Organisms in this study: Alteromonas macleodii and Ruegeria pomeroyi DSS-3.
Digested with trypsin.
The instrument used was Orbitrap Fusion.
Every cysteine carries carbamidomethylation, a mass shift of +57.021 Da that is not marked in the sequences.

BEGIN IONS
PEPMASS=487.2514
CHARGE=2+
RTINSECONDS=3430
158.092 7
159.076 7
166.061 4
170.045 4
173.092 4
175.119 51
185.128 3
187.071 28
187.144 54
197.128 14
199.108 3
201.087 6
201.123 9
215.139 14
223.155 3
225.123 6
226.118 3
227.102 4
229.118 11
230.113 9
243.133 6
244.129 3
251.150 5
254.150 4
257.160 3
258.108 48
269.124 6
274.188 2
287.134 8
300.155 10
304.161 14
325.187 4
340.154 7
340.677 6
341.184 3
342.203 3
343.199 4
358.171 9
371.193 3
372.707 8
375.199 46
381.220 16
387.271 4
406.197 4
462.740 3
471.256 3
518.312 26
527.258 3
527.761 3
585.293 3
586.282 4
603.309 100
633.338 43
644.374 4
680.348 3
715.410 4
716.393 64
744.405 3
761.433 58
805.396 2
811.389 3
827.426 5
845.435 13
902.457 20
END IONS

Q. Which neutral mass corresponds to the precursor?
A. 972.488 Da, obtained as 2 × (m/z − 1.00728).

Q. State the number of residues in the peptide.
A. 9 residues in total.

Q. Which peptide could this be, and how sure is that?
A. AGELDLAER - near certain

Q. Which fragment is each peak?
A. 158.092 = y1-NH3, 159.076 = internal-GE-CO, 173.092 = internal-AE-CO, 175.119 = y1, 185.128 = internal-LA, 187.071 = internal-GE, 201.087 = internal-AE, 201.123 = internal-LD-CO, 215.139 = internal-EL-CO, 225.123 = internal-EL-H2O, 229.118 = internal-LD, 230.113 = a3, 243.133 = internal-EL, 258.108 = b3, 287.134 = y2-NH3, 300.155 = internal-GEL, 304.161 = y2, 342.203 = internal-LDL, 343.199 = a4, 358.171 = y3-NH3, 371.193 = b4, 375.199 = y3, 471.256 = y4-NH3, 585.293 = y5-H2O, 586.282 = y5-NH3, 603.309 = y5, 716.393 = y6, 827.426 = y7-H2O, 845.435 = y7, 902.457 = y8

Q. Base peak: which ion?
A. Assignment for m/z 603.309: y5, i.e. the last 5 residues (DLAER), charge 1+.